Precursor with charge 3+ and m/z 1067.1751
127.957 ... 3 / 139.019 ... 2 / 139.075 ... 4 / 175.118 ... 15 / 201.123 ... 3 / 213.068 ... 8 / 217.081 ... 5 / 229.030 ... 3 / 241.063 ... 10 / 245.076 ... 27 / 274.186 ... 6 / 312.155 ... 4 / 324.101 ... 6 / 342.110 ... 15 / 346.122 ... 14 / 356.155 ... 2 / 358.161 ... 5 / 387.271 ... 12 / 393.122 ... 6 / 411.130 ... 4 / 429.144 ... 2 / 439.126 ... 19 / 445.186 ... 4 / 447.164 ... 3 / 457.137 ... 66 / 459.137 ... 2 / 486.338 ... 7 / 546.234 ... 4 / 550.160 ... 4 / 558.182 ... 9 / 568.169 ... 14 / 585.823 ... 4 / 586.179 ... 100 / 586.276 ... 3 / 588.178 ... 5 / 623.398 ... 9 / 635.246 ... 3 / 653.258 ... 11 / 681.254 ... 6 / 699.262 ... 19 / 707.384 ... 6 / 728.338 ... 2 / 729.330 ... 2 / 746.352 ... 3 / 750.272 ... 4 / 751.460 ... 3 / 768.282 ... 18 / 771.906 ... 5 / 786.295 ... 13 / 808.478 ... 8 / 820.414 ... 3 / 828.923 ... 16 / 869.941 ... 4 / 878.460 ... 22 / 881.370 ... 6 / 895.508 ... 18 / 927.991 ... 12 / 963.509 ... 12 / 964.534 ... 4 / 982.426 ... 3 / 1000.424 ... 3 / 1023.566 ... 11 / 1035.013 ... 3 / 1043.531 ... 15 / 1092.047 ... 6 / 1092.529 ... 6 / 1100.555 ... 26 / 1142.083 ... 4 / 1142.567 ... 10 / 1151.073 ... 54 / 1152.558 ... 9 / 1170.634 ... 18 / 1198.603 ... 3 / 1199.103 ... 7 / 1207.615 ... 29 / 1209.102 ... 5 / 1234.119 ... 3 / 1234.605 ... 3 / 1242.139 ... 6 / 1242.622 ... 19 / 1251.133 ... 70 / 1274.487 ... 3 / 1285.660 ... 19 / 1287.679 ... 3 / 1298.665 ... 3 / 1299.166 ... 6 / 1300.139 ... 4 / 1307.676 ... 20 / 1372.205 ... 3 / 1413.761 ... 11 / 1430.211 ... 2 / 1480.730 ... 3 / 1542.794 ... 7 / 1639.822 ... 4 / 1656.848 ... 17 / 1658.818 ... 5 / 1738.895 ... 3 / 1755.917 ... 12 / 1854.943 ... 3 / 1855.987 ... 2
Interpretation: C(pyrocam)PTDELSLTNC(cam)AVVNEKDFQSGQHVIVR
Chance of being right: 75%
Precursor neutral mass: 3198.503 Da
Peak assignments:
175.118  y1
274.186  y2
387.271  y3
486.338  y4
623.398  y5
751.460  y6
808.478  y7
895.508  y8
1023.566  y9
1170.634  y10
585.823  y10(2+)
1285.660  y11
1413.761  y12
707.384  y12(2+)
1542.794  y13
771.906  y13(2+)
1656.848  y14
828.923  y14(2+)
1755.917  y15
878.460  y15(2+)
927.991  y16(2+)
963.509  y17(2+)
1043.531  y18(2+)
1100.555  y19(2+)
1151.073  y20(2+)
1207.615  y21(2+)
1251.133  y22(2+)
1307.676  y23(2+)
1372.205  y24(2+)
241.063  b2
342.110  b3
457.137  b4
586.179  b5
699.262  b6
786.295  b7
1000.424  b9
1274.487  b11
1639.822  y14-NH3
820.414  y14-NH3(2+)
1738.895  y15-NH3
869.941  y15-NH3(2+)
1035.013  y18-NH3(2+)
1092.047  y19-NH3(2+)
1142.567  y20-NH3(2+)
1198.603  y21-H2O(2+)
1199.103  y21-NH3(2+)
1242.139  y22-H2O(2+)
1242.622  y22-NH3(2+)
1298.665  y23-H2O(2+)
1299.166  y23-NH3(2+)
324.101  b3-H2O
439.126  b4-H2O
568.169  b5-H2O
681.254  b6-H2O
768.282  b7-H2O
881.370  b8-H2O
982.426  b9-H2O
213.068  a2
429.144  a4
558.182  a5
201.123  int LS
217.081  int TD
245.076  int DE
346.122  int TDE
358.161  int DEL
445.186  int NC(cam)AV
447.164  int TNC(cam)A

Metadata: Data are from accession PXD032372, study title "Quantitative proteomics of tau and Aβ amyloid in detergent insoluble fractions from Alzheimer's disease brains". The sample comes from Homo sapiens. The sample: material: frontal cortex; clinical group: Alzheimer's disease. Proteins were proteolysed with trypsin. Precursors were fragmented using HCD; instrument: Orbitrap Eclipse.